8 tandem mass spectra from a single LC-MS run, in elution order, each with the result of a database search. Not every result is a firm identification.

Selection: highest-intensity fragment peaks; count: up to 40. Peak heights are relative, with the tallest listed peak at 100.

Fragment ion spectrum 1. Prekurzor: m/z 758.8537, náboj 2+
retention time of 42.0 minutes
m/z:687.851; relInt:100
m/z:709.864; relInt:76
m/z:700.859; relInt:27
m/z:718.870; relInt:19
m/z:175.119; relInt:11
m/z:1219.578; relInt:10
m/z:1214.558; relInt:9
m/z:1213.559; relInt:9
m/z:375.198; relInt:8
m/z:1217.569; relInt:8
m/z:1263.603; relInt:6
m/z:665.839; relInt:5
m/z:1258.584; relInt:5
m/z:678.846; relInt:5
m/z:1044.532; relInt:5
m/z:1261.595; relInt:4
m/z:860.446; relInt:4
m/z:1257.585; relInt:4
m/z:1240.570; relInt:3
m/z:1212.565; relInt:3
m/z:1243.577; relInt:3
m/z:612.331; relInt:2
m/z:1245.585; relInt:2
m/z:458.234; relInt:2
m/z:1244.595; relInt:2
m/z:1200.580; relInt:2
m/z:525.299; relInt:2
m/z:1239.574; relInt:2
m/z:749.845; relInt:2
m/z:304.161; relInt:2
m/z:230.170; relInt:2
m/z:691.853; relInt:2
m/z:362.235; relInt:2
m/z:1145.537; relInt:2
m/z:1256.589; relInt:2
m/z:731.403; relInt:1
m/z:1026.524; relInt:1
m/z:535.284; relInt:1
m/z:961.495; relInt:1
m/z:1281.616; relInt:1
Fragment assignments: 175.12 -> y(1) +R, 304.16 -> y(2) +E, 375.20 -> y(3) +A, 362.24 -> b(1) +(+304.21)-G, 525.30 -> b(2) +Y, 612.33 -> b(3) +S, 860.45 -> b(5) +FT, 961.50 -> b(6) +T, 458.23 -> y(4)-H3PO4, 1044.53 -> b(7)-H3PO4, 709.86 -> p-H3PO4^2+, 749.85 -> p-H2O^2+
Match: (+304.21)-GYSFTTT(+79.97)AER
Estimated probability: 98%
Modifications: a TMTpro tag on the N-terminus and phosphorylation on T7
Precursor neutral mass: 1515.693 Da

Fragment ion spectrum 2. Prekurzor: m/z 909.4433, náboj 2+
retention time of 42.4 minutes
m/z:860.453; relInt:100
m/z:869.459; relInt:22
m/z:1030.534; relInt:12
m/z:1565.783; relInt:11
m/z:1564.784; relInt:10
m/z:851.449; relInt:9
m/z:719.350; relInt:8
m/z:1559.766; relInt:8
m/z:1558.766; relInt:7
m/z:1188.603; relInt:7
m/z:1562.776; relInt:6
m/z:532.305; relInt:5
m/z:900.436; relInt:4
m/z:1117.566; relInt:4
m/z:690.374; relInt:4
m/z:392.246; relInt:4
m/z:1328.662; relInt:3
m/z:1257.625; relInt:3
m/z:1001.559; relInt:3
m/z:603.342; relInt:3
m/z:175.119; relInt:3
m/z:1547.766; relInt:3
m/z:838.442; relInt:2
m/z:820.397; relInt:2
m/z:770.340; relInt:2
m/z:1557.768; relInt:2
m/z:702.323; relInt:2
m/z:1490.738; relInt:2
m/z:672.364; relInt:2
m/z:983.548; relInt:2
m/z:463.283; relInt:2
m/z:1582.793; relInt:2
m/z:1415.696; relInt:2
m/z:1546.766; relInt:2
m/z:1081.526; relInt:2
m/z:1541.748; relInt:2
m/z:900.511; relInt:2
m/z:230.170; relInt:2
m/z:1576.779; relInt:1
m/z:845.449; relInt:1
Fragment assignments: 175.12 -> y(1) +R, 719.35 -> y(6), 820.40 -> y(7) +T, 1030.53 -> y(9) +PL, 1117.57 -> y(10) +S, 1188.60 -> y(11) +A, 392.25 -> b(1) +(+304.21)-S, 463.28 -> b(2) +A, 702.32 -> y(6)-NH3, 1257.63 -> y(12)-H3PO4, 1328.66 -> y(13)-H3PO4, 532.31 -> b(3)-H3PO4, 603.34 -> b(4)-H3PO4, 690.37 -> b(5)-H3PO4, 770.34 -> b(5)-H2O, 900.51 -> b(7)-H3PO4, 1001.56 -> b(8)-H3PO4, 1081.53 -> b(8)-H2O, 860.45 -> p-H3PO4^2+, 900.44 -> p-H2O^2+
Match: (+304.21)-SAS(+79.97)ASPLTPC(+57.02)SVTR
Estimated probability: 99%
Modifications: a TMTpro tag on the N-terminus, phosphorylation on S3 and carbamidomethylation on C10
Protein match: MAP7 domain-containing protein 1 (MAP7D1, Q3KQU3)
Precursor neutral mass: 1816.872 Da

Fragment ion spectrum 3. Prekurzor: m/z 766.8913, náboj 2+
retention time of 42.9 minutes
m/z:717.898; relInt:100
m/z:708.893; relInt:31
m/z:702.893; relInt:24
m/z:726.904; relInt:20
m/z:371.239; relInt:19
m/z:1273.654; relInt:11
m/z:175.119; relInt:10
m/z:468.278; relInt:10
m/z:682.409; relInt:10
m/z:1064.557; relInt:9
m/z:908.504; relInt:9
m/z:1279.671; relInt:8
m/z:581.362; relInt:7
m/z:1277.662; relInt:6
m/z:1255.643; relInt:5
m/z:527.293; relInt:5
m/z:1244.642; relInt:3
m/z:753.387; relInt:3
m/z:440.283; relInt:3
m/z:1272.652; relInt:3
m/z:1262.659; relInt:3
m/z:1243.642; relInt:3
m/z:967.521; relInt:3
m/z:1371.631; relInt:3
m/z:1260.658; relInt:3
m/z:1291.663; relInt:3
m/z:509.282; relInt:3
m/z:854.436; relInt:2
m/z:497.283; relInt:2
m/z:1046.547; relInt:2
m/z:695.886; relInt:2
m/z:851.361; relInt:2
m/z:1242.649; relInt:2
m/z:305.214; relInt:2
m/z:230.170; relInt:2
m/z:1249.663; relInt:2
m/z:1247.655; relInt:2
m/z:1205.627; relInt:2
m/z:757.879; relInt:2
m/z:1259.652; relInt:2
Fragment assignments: 175.12 -> y(1) +R, 371.24 -> y(3) +PV, 851.36 -> y(7), 468.28 -> b(1) +(+304.21)-Y, 581.36 -> b(2) +I, 682.41 -> b(3) +T, 908.50 -> b(5) +PE, 527.29 -> y(5)-H3PO4, 753.39 -> y(7)-H3PO4, 854.44 -> y(8)-H3PO4, 967.52 -> y(9)-H3PO4, 1064.56 -> b(7)-H3PO4, 440.28 -> a(1), 717.90 -> p-H3PO4^2+, 757.88 -> p-H2O^2+, 305.21 -> cleaved tag
Match: (+304.21)-YITPESS(+79.97)PVR
Estimated probability: 90%
Alternatives: (+304.21)-YITPES(+79.97)SPVR (confidence 5%)
Positional isomers that this scan does not fully resolve.
Modifications: a TMTpro tag on the N-terminus and phosphorylation on S7
Protein match: TBC1 domain family member 16 (TBC1D16, Q8TBP0)
Precursor neutral mass: 1531.768 Da

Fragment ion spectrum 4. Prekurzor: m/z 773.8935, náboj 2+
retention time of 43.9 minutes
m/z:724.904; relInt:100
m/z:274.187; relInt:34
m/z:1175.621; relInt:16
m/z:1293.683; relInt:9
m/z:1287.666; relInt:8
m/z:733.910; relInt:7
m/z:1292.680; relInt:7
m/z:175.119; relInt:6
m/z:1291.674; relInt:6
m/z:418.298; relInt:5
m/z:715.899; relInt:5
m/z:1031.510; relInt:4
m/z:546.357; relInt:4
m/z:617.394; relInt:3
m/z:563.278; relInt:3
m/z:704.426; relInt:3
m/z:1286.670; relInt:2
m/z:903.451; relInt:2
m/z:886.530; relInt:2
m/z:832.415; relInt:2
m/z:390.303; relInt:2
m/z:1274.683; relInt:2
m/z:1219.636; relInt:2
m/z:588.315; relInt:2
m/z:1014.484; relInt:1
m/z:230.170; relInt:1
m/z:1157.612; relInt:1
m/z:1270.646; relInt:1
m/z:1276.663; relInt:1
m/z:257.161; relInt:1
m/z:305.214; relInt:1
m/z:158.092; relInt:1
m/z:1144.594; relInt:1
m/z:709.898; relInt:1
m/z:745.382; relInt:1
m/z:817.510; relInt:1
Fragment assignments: 175.12 -> y(1) +R, 274.19 -> y(2) +V, 563.28 -> y(5) +SSD, 418.30 -> b(1) +(+304.21)-L, 546.36 -> b(2) +Q, 617.39 -> b(3) +A, 704.43 -> b(4) +S, 817.51 -> b(5) +L, 158.09 -> y(1)-NH3, 257.16 -> y(2)-NH3, 745.38 -> y(7)-H3PO4, 832.42 -> y(8)-H3PO4, 903.45 -> y(9)-H3PO4, 1031.51 -> y(10)-H3PO4, 886.53 -> b(6)-H3PO4, 1175.62 -> b(9)-H3PO4, 1274.68 -> b(10)-H3PO4, 390.30 -> a(1), 724.90 -> p-H3PO4^2+, 305.21 -> cleaved tag
Match: (+304.21)-LQASLS(+79.97)SSDVR
Estimated probability: 95%
Modifications: a TMTpro tag on the N-terminus and phosphorylation on S6
Protein match: Protein Shroom2 (SHROOM2, Q13796)
Precursor neutral mass: 1545.772 Da

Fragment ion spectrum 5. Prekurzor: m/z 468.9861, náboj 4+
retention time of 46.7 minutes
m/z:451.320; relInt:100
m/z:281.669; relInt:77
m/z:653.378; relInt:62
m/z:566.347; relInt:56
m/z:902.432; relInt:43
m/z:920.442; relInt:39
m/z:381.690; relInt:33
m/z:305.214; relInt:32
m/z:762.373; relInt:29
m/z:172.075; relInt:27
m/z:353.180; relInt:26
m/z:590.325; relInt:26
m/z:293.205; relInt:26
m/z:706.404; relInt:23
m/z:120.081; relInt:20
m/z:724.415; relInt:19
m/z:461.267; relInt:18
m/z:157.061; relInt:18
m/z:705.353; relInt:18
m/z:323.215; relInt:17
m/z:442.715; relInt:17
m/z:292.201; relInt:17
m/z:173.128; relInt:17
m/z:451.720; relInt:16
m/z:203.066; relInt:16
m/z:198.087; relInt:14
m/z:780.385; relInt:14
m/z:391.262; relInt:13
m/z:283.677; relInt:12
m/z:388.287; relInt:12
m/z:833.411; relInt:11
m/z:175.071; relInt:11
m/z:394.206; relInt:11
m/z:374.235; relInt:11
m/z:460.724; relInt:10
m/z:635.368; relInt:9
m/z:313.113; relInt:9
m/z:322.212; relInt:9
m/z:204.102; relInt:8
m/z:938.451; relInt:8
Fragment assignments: 451.32 -> y(1) +K(+304.21), 566.35 -> y(2) +D, 283.68 -> y(2)^2+, 653.38 -> y(3) +S, 724.42 -> y(4) +A, 635.37 -> y(3)-H2O, 706.40 -> y(4)-H2O, 461.27 -> b(2)-H3PO4, 780.39 -> b(5)-H3PO4, 938.45 -> b(7)-H3PO4, 120.08 -> immonium F, 305.21 -> cleaved tag
Match: (+304.21)-S(+79.97)SFDGASLASDK(+304.21)
Estimated probability: 75%
Alternatives: (+304.21)-SS(+79.97)FDGASLASDK(+304.21) (confidence 20%)
Positional isomers that this scan does not fully resolve.
Protein match: GRAM domain-containing protein 2B (GRAMD2B, Q96HH9)
Precursor neutral mass: 1871.915 Da

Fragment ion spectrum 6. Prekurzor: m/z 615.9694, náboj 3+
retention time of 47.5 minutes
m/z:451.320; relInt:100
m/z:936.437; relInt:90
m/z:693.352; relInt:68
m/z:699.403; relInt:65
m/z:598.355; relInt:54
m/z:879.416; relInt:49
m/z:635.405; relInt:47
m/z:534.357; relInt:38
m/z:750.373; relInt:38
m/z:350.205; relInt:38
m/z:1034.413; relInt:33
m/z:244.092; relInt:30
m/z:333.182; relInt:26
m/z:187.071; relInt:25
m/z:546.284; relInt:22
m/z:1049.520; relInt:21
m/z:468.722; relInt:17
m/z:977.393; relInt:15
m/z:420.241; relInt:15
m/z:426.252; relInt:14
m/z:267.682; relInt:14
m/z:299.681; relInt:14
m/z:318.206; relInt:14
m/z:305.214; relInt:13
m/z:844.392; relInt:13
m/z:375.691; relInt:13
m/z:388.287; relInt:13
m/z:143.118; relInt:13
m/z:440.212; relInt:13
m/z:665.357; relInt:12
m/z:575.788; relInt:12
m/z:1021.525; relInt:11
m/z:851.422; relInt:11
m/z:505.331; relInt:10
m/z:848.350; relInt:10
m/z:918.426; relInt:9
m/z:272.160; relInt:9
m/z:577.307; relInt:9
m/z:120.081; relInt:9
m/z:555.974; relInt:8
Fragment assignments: 451.32 -> y(1) +K(+304.21), 598.36 -> y(2) +M(+15.99), 299.68 -> y(2)^2+, 699.40 -> y(3) +T, 350.21 -> y(3)^2+, 420.24 -> b(1) +(+304.21)-D, 848.35 -> b(5), 977.39 -> b(6) +E, 1034.41 -> b(7) +G, 534.36 -> y(2)-CH4SO, 267.68 -> y(2)-CH4SO^2+, 635.41 -> y(3)-CH4SO, 318.21 -> y(3)-CH4SO^2+, 426.25 -> y(5)-H2O^2+, 546.28 -> b(3)-H3PO4, 693.35 -> b(4)-H3PO4, 750.37 -> b(5)-H3PO4, 879.42 -> b(6)-H3PO4, 936.44 -> b(7)-H3PO4, 1049.52 -> b(8)-H3PO4, 187.07 -> internal GE, 244.09 -> internal GEG, 272.16 -> internal GLT, 120.08 -> immonium F, 305.21 -> cleaved tag
Match: (+304.21)-DGS(+79.97)FGEGLTM(+15.99)K(+304.21)
Estimated probability: 99%
Modifications: a TMTpro tag on the N-terminus, phosphorylation on S3, oxidation on M10 and a TMTpro tag on K11
Protein match: Tetratricopeptide repeat protein 7A (TTC7A, Q9ULT0)
Precursor neutral mass: 1844.886 Da

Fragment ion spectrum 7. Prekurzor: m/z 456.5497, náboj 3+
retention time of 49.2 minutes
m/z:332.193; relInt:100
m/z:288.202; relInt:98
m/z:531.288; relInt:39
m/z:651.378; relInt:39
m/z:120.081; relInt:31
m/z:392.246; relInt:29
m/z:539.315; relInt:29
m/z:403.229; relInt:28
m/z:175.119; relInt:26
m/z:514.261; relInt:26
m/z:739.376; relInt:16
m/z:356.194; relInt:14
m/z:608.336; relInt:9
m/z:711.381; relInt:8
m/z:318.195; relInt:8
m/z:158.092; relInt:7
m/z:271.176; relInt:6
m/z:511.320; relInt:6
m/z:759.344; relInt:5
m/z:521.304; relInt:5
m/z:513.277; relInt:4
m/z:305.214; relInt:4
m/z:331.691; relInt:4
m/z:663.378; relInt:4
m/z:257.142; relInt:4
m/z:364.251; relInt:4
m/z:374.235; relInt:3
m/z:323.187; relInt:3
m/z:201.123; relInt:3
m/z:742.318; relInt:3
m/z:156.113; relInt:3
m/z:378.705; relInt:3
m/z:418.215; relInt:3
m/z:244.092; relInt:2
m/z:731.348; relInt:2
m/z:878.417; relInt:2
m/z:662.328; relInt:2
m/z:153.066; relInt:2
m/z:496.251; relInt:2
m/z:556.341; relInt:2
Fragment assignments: 175.12 -> y(1) +R, 288.20 -> y(2) +L, 403.23 -> y(3) +D, 531.29 -> y(4) +Q, 662.33 -> y(5) +M, 392.25 -> b(1) +(+304.21)-S, 539.32 -> b(2) +F, 158.09 -> y(1)-NH3, 271.18 -> y(2)-NH3, 513.28 -> y(4)-H2O, 514.26 -> y(4)-NH3, 257.14 -> y(4)-H2O^2+, 731.35 -> y(6)-H3PO4, 878.42 -> y(7)-H3PO4, 521.30 -> b(2)-H2O, 608.34 -> b(3)-H3PO4, 739.38 -> b(4)-H3PO4, 364.25 -> a(1), 511.32 -> a(2), 244.09 -> internal QD, 120.08 -> immonium F, 305.21 -> cleaved tag
Match: (+304.21)-SFS(+79.97)MQDLR
Estimated probability: 99%
Modifications: a TMTpro tag on the N-terminus and phosphorylation on S3
Protein match: Receptor expression-enhancing protein 4 (REEP4, Q9H6H4)
Precursor neutral mass: 1366.627 Da

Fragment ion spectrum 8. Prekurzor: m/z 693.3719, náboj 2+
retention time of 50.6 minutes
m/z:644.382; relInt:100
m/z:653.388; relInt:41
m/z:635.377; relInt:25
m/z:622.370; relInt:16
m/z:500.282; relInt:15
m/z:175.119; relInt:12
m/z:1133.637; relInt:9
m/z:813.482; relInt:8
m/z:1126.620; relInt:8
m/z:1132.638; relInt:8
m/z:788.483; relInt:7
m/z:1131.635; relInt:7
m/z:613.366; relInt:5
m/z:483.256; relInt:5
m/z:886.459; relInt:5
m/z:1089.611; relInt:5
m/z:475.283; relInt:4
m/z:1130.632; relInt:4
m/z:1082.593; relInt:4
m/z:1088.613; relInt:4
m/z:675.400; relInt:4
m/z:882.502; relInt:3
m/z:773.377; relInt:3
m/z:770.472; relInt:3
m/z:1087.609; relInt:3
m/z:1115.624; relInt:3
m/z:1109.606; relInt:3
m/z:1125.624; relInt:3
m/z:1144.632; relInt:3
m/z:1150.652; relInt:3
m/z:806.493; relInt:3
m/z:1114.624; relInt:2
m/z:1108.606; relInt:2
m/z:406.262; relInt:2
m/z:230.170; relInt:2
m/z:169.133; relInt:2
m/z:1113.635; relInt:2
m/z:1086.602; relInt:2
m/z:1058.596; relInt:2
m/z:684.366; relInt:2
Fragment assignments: 175.12 -> y(1) +R, 500.28 -> y(4) +PVE, 613.37 -> y(5) +I, 813.48 -> y(7) +SI, 406.26 -> b(1) +(+304.21)-T, 773.38 -> b(4) +S(+79.97)SI, 886.46 -> b(5) +I, 483.26 -> y(4)-NH3, 882.50 -> y(8)-H3PO4, 475.28 -> b(2)-H3PO4, 675.40 -> b(4)-H3PO4, 788.48 -> b(5)-H3PO4, 644.38 -> p-H3PO4^2+, 684.37 -> p-H2O^2+
Match: (+304.21)-TS(+79.97)SIIPVER
Estimated probability: 98%
Modifications: a TMTpro tag on the N-terminus and phosphorylation on S2
Protein match: Receptor-type tyrosine-protein phosphatase zeta (PTPRZ1, P23471)
Precursor neutral mass: 1384.729 Da

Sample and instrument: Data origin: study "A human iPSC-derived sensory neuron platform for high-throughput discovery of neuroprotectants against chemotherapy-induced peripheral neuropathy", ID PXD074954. The biological source of the sample is Homo sapiens. enzyme=trypsin. Tandem mass spectra were obtained on Orbitrap Ascend by means of HCD fragmentation.